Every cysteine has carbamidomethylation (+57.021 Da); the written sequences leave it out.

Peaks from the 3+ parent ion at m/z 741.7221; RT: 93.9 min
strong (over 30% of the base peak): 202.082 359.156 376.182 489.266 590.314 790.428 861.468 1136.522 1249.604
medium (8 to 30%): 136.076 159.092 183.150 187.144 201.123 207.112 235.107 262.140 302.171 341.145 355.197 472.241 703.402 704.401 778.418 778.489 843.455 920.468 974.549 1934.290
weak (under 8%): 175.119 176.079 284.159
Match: SNAGLSFTKDDLIASLTLNDK (confidence 99%)
PTMs: none
Molecular formula: C96H159N25O35
Mass error: +0.6 ppm
Bond coverage: 10 of 20
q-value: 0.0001
Protein match: Outer plastidial membrane protein porin (KK1_008467, A0A151TQF0)
Peak assignments: y_8 = 861.468, b_2 = 202.082, y_5 = 590.314, y_7 = 790.428, b_11 = 1136.522, y_3 = 376.182, y_4 = 489.266, b_12 = 1249.604, y_3-NH3 = 359.156, y_2 = 262.140, int SLT = 302.171, y_4-NH3 = 472.241, y_9 = 974.549, int LS = 201.123, y_8-H2O = 843.455, int SF = 235.107, int SF-CO = 207.112, y_6 = 703.402, int SLT-H2O = 284.159

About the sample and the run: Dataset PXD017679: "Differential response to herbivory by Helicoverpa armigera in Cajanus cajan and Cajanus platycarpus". The sample analysed here came from Cajanus cajan. Recorded for this sample: material: leaf. The peptides result from digestion with trypsin. The experiment used Q Exactive HF as its mass spectrometer.